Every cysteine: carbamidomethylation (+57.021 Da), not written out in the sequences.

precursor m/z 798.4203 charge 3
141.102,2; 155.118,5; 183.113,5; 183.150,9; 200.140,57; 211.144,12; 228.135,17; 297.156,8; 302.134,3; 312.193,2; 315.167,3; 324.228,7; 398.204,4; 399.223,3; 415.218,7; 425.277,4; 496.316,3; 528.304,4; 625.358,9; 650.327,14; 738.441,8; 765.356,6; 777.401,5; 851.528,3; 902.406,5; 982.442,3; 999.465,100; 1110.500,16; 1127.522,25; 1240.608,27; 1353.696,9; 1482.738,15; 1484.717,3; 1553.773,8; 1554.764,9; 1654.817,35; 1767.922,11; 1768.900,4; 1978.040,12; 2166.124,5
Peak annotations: y5 = 650.327 | y6 +D = 765.356 | y7 +H = 902.406 | y8 +P = 999.465 | y9 +Q = 1127.522 | y10 +L = 1240.608 | y11 +L = 1353.696 | y12 +E = 1482.738 | y13 +A = 1553.773 | y14 +T = 1654.817 | y15 +I = 1767.922 | y17 +PI = 1978.040 | y19 +ST = 2166.124 | b2 +NI = 228.135 | b3 +S = 315.167 | y8-NH3 = 982.442 | y9-NH3 = 1110.500 | b3-H2O = 297.156 | b4-H2O = 398.204 | a2 = 200.140 | int. PI-CO = 183.150 | int. PI = 211.144 | int. TAE = 302.134 | int. TPI = 312.193 | int. PII = 324.228 | int. ISTP = 399.223 | int. ITAE = 415.218 | int. TPII = 425.277 | int. PIITA = 496.316 | int. PIITAE = 625.358 | y13 isotope = 1554.764
Best match: NISTPIITAELLQPHDQEFAR
Conf.: 0.99
Chemical formula: C106H169N29O34; Precursor mass error: +0.2 ppm; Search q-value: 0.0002; Neutral mass: 2392.239 Da; Order taken from the database: N1-I2, P5-I6, Q17-R21

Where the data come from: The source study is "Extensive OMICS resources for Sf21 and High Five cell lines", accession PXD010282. Species listed for the study: Spodoptera frugiperda and Trichoplusia ni. Sample details: strain: High Five; material: cells; extract: tryptic peptides, high pH reversed-phase prefractionated; method: MaxQuant Andromeda peak list, HCD FTMS. Peptides were generated by digestion with trypsin. These are deconvoluted peaks, so an ion of higher charge, the precursor included, can appear at its 1+ m/z.